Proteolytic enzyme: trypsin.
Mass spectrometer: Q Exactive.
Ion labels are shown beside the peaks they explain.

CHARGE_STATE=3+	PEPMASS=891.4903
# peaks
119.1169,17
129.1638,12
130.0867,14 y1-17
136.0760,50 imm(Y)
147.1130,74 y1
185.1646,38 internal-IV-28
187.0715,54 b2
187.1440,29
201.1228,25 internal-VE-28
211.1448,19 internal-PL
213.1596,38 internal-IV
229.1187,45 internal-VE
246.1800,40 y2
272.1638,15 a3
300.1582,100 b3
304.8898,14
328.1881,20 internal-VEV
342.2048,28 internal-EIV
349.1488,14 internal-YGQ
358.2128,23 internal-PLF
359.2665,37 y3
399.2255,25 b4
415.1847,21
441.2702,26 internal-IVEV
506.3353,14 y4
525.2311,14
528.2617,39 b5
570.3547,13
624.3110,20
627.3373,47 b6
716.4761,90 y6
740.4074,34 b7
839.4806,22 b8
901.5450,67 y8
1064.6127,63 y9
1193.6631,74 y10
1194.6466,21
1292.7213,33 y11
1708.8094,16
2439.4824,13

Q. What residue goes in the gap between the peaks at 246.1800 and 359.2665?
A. Difference 113.0865, in line with leucine or isoleucine (L/I) (residue mass 113.0841).

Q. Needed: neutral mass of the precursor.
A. The calculation (m/z − 1.00728) × 3 returns 2671.449 Da.

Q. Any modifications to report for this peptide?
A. Modifications to report: none.

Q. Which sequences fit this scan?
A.
#1 GEIVEVLVENGQLVEYGQPLFLVK, probability 99%

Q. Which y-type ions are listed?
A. y1, y2, y3, y4, y6, y8, y9, y10 and y11.

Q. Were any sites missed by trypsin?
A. The peptide contains none.

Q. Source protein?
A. Biotin carboxyl carrier protein of acetyl-CoA carboxylase (accB, P49786), residues 134 to 157.

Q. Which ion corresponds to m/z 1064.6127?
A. The annotation at m/z 1064.6127 is y9, which stands for the last 9 residues (YGQPLFLVK), charge 1+.